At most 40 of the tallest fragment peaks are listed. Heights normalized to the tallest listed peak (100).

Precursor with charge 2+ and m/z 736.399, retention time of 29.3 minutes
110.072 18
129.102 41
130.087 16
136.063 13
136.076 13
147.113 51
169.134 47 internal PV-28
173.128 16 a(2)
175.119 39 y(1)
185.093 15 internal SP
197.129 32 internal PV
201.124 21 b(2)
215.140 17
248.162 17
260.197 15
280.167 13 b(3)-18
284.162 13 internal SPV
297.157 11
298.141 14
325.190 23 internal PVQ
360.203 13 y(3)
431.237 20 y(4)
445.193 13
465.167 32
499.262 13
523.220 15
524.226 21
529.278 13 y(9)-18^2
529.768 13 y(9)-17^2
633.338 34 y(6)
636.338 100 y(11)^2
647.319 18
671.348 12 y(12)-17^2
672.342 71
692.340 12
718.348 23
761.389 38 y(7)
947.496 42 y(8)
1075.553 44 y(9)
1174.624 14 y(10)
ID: ISPVQK[Carboxymethyl]QTTAGQR [leaning]
Precursor neutral mass: 1470.783 Da

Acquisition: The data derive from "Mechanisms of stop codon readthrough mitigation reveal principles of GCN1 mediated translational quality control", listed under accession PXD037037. The study covers Caenorhabditis elegans and Homo sapiens. Proteins were proteolysed with trypsin. The spectra come from Q Exactive HF, and fragmentation was by HCD.